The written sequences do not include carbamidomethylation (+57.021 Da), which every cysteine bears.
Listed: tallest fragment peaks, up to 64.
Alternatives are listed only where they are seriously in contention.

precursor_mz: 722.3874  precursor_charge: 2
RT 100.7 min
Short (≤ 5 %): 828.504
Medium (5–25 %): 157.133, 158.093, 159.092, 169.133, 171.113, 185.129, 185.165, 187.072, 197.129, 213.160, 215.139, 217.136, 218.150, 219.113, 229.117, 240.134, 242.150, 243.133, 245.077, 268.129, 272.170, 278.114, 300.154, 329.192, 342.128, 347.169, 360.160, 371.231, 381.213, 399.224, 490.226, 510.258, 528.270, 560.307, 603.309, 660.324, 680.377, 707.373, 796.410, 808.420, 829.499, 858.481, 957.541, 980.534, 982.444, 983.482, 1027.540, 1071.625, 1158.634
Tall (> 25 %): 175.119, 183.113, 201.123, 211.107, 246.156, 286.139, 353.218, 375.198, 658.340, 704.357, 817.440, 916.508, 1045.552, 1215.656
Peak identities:
175.119: y1 +R
246.156: y2 +A
375.198: y3 +E
490.226: y4 +D
603.309: y5 +L
704.357: y6 +T
817.440: y7 +I
916.508: y8 +V
1045.552: y9 +E
1158.634: y10 +I
1215.656: y11 +G
229.117: b2 +EV
286.139: b3 +G
399.224: b4 +I
528.270: b5 +E
158.093: y1-NH3
1027.540: y9-H2O
211.107: b2-H2O
268.129: b3-H2O
381.213: b4-H2O
510.258: b5-H2O
201.123: a2
371.231: a4
171.113: int GI
185.165: int VI-CO
197.129: int IT-H2O
213.160: int VI
215.139: int IT
243.133: int IE
245.077: int DE
300.154: int GIE
Possible sequences:
- EVGIEVITLDEAR (prob. 0.99)
PTMs: none
Molecular formula: C62H106N16O23
Monoisotopic mass: 1442.7617 Da
Precursor error: -1.0 ppm
Cleavages seen: 11 of 12
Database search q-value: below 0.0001
Source protein: Ribose-5-phosphate isomerase A (rpiA, Q5LTT5)
Location: 70-82
Organism: Ruegeria pomeroyi
Measured neutral mass: 1442.760 Da
Apparently also in the isolation window: AIEAAKPDAIYNVTFGGDLAK [z=3] - b2 185.129, y2 218.150, y6 560.307, y7 707.373, y8 808.420, b10 980.534

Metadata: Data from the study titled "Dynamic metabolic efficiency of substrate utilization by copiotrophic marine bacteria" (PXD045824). The study covers Alteromonas macleodii and Ruegeria pomeroyi DSS-3. The digesting enzyme was trypsin. Data acquired on Orbitrap Fusion.